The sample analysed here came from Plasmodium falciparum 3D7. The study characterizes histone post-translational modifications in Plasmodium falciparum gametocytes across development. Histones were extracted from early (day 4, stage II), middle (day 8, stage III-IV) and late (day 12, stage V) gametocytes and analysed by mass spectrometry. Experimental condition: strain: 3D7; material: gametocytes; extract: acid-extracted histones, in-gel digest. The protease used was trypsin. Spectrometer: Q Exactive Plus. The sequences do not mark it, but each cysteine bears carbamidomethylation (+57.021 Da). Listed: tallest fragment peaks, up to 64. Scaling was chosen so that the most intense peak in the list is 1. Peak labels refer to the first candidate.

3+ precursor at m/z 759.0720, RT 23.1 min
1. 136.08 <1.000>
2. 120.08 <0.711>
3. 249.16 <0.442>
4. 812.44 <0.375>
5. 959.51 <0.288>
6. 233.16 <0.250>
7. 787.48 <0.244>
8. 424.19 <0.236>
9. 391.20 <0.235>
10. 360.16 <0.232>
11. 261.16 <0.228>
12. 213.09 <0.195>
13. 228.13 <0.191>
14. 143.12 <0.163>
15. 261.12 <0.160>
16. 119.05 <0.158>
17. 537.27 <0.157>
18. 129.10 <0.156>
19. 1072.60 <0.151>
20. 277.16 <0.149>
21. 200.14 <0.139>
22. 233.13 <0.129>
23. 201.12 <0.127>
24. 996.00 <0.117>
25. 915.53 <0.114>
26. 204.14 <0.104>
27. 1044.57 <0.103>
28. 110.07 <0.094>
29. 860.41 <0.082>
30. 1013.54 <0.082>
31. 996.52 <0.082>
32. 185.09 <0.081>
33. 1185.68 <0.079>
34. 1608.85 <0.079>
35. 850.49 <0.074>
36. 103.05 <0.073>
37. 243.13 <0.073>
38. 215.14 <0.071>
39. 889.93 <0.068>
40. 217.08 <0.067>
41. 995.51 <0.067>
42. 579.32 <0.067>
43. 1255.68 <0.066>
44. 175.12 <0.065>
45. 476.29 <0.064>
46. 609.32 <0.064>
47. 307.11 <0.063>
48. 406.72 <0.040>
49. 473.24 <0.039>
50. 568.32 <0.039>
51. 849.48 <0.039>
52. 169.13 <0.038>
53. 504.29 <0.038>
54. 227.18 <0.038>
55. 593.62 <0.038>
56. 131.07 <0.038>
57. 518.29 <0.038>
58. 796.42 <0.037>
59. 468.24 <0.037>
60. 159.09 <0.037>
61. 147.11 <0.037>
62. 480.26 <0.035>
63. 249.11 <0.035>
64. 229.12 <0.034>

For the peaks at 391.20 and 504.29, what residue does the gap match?
The difference is 113.09, which corresponds to leucine or isoleucine (L/I), residue mass 113.08.

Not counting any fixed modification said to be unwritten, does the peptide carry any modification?
No modifications to list.

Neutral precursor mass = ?
The calculation (m/z − 1.00728) × 3 returns 2274.194 Da.

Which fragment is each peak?
147.11 [y1]; 204.14 [y2]; 568.32 [y5]; 812.44 [y7]; 406.72 [y7^2+]; 959.51 [y8]; 480.26 [y8^2+]; 1072.60 [y9]; 1185.68 [y10]; 1608.85 [y13]; 277.16 [b2]; 391.20 [b3]; 504.29 [b4]; 129.10 [y1-H2O]; 796.42 [y13-NH3^2+]; 249.16 [a2]; 476.29 [a4]; 200.14 [internal LN-CO]; 227.18 [internal LI]; 228.13 [internal LN]; 233.13 [internal YP-CO]; 233.16 [internal IF-CO]; 261.12 [internal YP]; 261.16 [internal IF]; 424.19 [internal YPY]; 537.27 [internal LYPY]; 609.32 [internal PFNHI]; 110.07 [Imm-H]; 120.08 [Imm-F]; 136.08 [Imm-Y]

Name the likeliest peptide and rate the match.
YLNLYPYYLIFPFNHIGK [99%]

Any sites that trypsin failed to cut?
Zero.